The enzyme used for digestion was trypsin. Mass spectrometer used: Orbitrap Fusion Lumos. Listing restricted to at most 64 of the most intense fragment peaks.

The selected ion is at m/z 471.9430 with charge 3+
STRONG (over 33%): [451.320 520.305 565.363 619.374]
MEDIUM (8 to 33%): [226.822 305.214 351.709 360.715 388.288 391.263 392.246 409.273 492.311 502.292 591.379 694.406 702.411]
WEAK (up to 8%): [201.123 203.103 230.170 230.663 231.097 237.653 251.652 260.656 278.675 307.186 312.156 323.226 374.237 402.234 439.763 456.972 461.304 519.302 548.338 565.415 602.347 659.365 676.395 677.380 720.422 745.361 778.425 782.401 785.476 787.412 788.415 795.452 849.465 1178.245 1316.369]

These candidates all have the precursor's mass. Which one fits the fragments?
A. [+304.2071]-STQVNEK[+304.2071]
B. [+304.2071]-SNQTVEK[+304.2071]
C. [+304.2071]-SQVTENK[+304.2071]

[+304.2071]-SQVTENK[+304.2071], listed as C. A count of matched b and y ions gives 4 for A, 2 for B and 9 for C.

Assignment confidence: 0.99
Peak labels: y1 at 451.320 | y2 at 565.363 | y3 at 694.406 | y4 at 795.452 | b1 at 392.246 | b2 at 520.305 | b3 at 619.374 | b4 at 720.422 | b5 at 849.465 | y2-17 at 548.338 | y3-18 at 676.395 | y3-17 at 677.380 | y4-17 at 778.425 | b2-18 at 502.292 | b3-17 at 602.347 | b4-18 at 702.411 | a2 at 492.311 | a3 at 591.379 | internal VT at 201.123 | internal TE-28 at 203.103 | internal TE at 231.097 | cleaved tag at 305.214